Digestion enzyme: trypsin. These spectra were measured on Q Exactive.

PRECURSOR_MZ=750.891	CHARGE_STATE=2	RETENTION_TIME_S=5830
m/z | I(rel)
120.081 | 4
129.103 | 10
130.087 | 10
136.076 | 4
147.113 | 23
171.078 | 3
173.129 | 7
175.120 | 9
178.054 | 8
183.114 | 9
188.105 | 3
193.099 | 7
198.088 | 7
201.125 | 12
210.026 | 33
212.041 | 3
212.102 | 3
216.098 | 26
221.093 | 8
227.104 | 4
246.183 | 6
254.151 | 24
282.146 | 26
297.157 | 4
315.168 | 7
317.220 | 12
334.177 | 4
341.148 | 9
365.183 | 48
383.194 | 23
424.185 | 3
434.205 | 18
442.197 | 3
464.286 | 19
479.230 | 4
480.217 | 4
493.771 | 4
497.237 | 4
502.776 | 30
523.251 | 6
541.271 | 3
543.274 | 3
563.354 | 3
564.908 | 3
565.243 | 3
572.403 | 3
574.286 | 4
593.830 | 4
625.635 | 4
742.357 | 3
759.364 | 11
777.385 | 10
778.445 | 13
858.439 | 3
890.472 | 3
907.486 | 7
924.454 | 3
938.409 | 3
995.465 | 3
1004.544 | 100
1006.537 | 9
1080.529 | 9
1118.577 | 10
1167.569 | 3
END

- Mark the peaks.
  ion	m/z
immonium F	120.081
y1-H2O	129.103
y1-NH3	130.087
y1	147.113
internal VT-CO	173.129
internal VT-H2O	183.114
internal TN-CO	188.105
internal TN-H2O	198.088
internal VT	201.125
internal NP	212.102
internal TN	216.098
internal PE	227.104
y2	246.183
a3	254.151
b3	282.146
internal VTN-H2O	297.157
internal VTN	315.168
y3	317.220
internal NPE	341.148
b4-H2O	365.183
b4	383.194
internal TNPE	442.197
y4	464.286
b5-H2O	479.230
b5-NH3	480.217
y9-H2O^2	493.771
b5	497.237
y9^2	502.776
y5	563.354
y7	778.445
y8-NH3	890.472
y8	907.486
b9	938.409
y9	1004.544
y10	1118.577

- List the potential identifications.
  [-17.0265]-QAVTNPENTVFAVK, firm, 99%